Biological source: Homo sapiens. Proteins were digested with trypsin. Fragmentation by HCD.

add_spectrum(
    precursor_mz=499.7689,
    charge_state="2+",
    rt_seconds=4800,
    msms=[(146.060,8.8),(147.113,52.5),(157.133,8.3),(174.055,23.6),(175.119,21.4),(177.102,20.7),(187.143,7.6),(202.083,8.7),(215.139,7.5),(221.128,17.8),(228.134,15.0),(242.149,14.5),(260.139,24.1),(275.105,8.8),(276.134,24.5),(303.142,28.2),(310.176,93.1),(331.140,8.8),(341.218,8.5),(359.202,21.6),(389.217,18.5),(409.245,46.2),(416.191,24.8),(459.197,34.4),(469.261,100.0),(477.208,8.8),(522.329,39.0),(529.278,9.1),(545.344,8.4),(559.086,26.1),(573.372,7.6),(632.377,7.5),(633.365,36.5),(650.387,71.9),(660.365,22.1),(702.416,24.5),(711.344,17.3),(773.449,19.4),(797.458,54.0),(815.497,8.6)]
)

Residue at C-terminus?
The residue is lysine (K).

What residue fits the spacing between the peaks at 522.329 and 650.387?
The gap equals 128.058 and corresponds to glutamine (Q), which has a residue mass of 128.059.

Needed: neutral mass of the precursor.
It comes to 997.523 Da, via (m/z − 1.00728) × 2.

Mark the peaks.
310.176	y2
650.387	y5
797.458	y6
147.113	y1
409.245	y3
522.329	y4
633.365	y5-NH3
459.197	b4-H2O
276.134	internal FQ
389.217	internal FQI
242.149	internal QI
331.140	b3-H2O
477.208	b4
202.083	b2
341.218	internal QIV

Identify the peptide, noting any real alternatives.
[Carbamyl]-GTFQIVYK
Assignment confidence: firm
Runners-up: -

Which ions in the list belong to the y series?
y1, y2, y3, y4, y5 and y6.